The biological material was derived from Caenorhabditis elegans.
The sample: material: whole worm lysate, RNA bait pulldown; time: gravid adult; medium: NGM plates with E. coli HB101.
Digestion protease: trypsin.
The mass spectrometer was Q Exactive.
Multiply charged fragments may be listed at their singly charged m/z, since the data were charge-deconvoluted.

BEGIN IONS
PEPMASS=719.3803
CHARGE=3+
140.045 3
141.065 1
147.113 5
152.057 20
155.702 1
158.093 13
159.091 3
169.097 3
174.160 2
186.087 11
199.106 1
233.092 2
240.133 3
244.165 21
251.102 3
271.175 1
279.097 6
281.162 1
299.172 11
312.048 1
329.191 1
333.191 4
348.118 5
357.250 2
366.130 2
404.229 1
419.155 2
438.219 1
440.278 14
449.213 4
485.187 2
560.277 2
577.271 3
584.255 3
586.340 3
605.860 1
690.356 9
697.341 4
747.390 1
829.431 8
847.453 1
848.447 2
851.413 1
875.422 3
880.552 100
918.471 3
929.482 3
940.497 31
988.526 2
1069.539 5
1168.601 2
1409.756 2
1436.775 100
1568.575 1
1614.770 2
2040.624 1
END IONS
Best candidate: NALPDHVQIVEPQ(deam)EEVLPK (0.70)
Observed mass: 2155.119 Da
Fragment ions:
147.113 y1+
158.093 a2+
186.087 b2+
244.165 y2+
271.175 a3+
281.162 b3-H2O+
299.172 b3+
357.250 y3+
438.219 b8++
449.213 int PDHV
485.187 int EPQ(deam)E
577.271 int PDHVQ
584.255 int PQ(deam)EEV
690.356 int PDHVQI
697.341 int PQ(deam)EEVL
929.482 y16++
940.497 y8+
988.526 b9+
1069.539 y9+
1168.601 y10+
1409.756 y12+